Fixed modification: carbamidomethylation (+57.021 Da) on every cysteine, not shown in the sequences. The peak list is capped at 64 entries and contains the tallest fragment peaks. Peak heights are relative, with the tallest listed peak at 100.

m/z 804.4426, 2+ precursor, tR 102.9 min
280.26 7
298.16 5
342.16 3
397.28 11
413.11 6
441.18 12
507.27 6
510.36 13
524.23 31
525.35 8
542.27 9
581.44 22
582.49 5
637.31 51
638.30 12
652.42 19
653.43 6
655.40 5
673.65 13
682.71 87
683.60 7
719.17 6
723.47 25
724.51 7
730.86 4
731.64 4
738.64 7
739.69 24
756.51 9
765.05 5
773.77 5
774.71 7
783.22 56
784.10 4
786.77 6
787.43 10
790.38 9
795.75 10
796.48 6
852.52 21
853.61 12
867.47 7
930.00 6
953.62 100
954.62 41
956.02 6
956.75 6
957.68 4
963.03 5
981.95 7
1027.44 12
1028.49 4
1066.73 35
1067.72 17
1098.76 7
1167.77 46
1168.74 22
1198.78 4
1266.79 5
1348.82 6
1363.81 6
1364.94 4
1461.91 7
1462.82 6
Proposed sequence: [+43.0058]-SNPVTITEAAALHIK
P(correct): 85%
Not ruled out: something else (15%)
Modifications: carbamylation on the N-terminus | Elemental formula: C70H118N20O23 | Theoretical neutral mass: 1606.8679 Da | Intensity explained: 76% | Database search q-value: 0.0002
Annotation: 397.28: y3 | 510.36: y4 | 581.44: y5 | 652.42: y6 | 723.47: y7 | 852.52: y8 | 953.62: y9 | 1066.73: y10 | 1167.77: y11 | 1266.79: y12 | 1363.81: y13 | 682.71: y13^2+ | 739.69: y14^2+ | 342.16: b3 | 441.18: b4 | 542.27: b5 | 655.40: b6 | 756.51: b7 | 1027.44: b10 | 1348.82: b13 | 1461.91: b14 | 673.65: y13-18^2+ | 524.23: b5-18 | 637.31: b6-18 | 867.47: b8-18 | 795.75: precursor-18^2+ | 582.49: y5 13C | 653.43: y6 13C | 724.51: y7 13C | 853.61: y8 13C | 954.62: y9 13C | 1028.49: b10 13C | 1067.72: y10 13C | 1168.74: y11 13C | 1364.94: y13 13C | 1462.82: b14 13C

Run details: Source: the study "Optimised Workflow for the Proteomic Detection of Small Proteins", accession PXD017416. Sample species: Bacillus subtilis subsp. subtilis str. 168. Experimental condition: strain: 168 trp+; material: cells; extract: Lys-C digest; method: LTQ Orbitrap Elite, CID. Dissociation method: CID. Fragments were measured at unit resolution, so match them within 0.5 m/z.